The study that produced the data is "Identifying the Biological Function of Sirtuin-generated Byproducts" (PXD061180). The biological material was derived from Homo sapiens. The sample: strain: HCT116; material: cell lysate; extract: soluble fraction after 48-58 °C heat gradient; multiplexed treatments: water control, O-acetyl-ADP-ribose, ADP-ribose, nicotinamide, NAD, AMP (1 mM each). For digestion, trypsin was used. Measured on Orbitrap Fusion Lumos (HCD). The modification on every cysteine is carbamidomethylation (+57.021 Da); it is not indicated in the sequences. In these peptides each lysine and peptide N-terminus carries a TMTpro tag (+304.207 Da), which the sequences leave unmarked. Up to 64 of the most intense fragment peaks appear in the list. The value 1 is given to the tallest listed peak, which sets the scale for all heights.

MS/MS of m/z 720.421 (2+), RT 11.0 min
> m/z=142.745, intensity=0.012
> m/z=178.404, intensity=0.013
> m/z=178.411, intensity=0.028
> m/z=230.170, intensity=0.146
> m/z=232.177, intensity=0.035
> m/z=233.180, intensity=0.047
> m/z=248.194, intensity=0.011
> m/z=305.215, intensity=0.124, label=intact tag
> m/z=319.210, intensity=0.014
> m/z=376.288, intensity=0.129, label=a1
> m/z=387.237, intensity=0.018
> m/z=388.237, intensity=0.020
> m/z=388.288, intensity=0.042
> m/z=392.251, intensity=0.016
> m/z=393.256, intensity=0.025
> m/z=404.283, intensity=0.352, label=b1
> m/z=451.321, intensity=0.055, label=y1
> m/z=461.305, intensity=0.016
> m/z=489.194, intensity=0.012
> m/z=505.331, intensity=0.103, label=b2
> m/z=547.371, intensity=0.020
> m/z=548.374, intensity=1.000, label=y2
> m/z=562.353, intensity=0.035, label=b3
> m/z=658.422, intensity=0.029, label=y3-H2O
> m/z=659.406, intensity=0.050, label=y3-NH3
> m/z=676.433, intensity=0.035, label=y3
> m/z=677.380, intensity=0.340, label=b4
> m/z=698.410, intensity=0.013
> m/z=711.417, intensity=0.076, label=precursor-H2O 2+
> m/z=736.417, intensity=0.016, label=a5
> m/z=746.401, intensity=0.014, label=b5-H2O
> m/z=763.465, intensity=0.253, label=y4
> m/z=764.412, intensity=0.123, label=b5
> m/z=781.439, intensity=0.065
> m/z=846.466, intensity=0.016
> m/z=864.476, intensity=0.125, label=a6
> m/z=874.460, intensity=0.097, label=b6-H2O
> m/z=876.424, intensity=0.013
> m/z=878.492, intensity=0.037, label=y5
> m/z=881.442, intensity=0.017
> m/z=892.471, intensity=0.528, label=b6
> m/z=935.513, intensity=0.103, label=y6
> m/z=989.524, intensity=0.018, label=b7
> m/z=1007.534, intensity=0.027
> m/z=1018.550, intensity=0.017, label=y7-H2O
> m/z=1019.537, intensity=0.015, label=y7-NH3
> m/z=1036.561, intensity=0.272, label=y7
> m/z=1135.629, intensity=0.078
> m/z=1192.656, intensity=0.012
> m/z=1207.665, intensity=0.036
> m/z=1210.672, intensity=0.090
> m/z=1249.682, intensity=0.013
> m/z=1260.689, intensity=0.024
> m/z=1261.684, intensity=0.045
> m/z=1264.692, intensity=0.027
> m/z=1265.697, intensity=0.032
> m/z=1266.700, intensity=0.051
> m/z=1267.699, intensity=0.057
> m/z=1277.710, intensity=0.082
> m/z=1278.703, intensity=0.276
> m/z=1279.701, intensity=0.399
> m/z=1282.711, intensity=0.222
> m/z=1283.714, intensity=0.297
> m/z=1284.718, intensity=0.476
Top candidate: VTGDSQPK
Confidence in the match: 0.99
Elemental formula: C50[13C]14H108N12[15N]4O20; Calculated mass: 1438.8277 Da; Explained intensity: 58%; Bond coverage: 7 of 7; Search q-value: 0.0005; Protein: Signal recognition particle subunit SRP72 (SRP72, O76094); Protein positions: 537-544; Measured neutral mass: 1438.827 Da